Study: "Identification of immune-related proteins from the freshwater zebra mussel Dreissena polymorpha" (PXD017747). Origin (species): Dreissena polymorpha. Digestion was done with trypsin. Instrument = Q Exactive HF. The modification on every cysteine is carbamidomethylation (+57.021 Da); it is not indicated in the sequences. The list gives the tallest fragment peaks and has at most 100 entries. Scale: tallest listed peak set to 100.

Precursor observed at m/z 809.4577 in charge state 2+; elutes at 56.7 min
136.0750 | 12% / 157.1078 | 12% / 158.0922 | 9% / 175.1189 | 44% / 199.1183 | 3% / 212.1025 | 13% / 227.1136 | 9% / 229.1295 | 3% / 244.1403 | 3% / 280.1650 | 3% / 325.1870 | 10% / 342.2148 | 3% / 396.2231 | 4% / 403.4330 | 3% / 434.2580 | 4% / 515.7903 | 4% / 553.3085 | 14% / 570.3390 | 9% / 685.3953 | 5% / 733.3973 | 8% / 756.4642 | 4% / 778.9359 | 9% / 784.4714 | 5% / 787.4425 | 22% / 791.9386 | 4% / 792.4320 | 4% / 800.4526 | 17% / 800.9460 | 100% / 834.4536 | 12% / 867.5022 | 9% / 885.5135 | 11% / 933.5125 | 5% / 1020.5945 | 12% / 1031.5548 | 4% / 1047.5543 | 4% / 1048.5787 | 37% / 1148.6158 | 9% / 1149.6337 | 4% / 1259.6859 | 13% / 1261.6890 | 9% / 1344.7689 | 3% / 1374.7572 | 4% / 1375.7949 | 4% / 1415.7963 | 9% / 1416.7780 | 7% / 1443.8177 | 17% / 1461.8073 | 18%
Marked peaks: 175.1189 -> y1 +R | 570.3390 -> y5 | 733.3973 -> y6 +Y | 834.4536 -> y7 +T | 933.5125 -> y8 +V | 1047.5543 -> y9 +N | 1148.6158 -> y10 +T | 1261.6890 -> y11 +L | 1374.7572 -> y12 +I | 1461.8073 -> y13 +S | 244.1403 -> b2 +RS | 685.3953 -> b6 | 784.4714 -> b7 +V | 885.5135 -> b8 +T | 1048.5787 -> b9 +Y | 1259.6859 -> b11 +PN | 1443.8177 -> b13 +LA | 157.1078 -> y1-H2O | 158.0922 -> y1-NH3 | 229.1295 -> y2-NH3 | 342.2148 -> y3-NH3 | 553.3085 -> y5-NH3 | 227.1136 -> b2-NH3 | 867.5022 -> b8-H2O | 434.2580 -> b8-H2O²⁺ | 1031.5548 -> b9-NH3 | 515.7903 -> b9-H2O²⁺ | 1415.7963 -> a13 | 800.4526 -> precursor-H2O²⁺ | 800.9460 -> precursor-NH3²⁺ | 212.1025 -> internal PN | 325.1870 -> internal PNL | 396.2231 -> internal PNLA | 136.0750 -> immonium Y
Proposed peptide: RSILTNVTYPNLAR, 99%
Elemental formula: C71H120N22O21; Calculated monoisotopic mass: 1616.8998 Da; Bonds covered: 11 of 13; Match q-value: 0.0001; Residues whose order the peaks leave open: P10-N11, L12-A13